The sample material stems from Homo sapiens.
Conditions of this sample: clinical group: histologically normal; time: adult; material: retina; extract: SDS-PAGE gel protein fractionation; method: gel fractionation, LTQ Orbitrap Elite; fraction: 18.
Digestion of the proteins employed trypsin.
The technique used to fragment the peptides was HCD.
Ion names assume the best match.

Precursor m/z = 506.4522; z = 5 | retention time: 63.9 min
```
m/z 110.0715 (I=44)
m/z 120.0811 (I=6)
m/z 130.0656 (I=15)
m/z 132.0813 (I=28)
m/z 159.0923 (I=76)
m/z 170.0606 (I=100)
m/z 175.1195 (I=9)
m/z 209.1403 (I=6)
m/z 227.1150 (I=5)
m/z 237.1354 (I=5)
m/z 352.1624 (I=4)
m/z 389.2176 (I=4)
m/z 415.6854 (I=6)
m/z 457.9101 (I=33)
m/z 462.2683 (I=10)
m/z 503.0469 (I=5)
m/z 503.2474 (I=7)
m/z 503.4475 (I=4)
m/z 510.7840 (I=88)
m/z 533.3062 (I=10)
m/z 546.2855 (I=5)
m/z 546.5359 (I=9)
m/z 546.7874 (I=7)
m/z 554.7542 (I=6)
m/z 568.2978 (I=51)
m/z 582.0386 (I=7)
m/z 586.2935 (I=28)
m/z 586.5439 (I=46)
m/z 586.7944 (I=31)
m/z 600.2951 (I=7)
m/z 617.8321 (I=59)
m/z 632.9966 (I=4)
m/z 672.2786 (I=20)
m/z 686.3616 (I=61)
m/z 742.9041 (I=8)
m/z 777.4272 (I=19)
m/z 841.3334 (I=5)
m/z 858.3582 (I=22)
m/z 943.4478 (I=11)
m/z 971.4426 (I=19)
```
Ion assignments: y1 = 175.1195 | y4 = 462.2683 | y5 = 533.3062 | y7 = 777.4272 | y7²⁺ = 389.2176 | y9²⁺ = 510.7840 | y10²⁺ = 568.2978 | y11²⁺ = 617.8321 | y12²⁺ = 686.3616 | y12³⁺ = 457.9101 | y13²⁺ = 742.9041 | y16³⁺ = 632.9966 | b6 = 858.3582 | b6-NH3 = 841.3334 | prec-NH3⁵⁺ = 503.0469 | internal HV-CO = 209.1403 | internal HV = 237.1354 | internal HVD = 352.1624 | immonium H = 110.0715 | immonium F = 120.0811 | immonium W = 159.0923 | prec-NH3⁵⁺ iso1 = 503.2474 | prec-NH3⁵⁺ iso2 = 503.4475
Peptide candidates:
- WC(cam)ERPEWIHVDSRPFASLSR 99%
Formula: C113H166N34O31S | Monoisotopic mass: 2527.2179 Da | Precursor mass error: +2.7 ppm | Cleavages seen: 11 of 19 | Protein match: Glucose-6-phosphatase 3 (G6PC3, Q9BUM1) | Species: Homo sapiens | Neutral mass: 2527.225 Da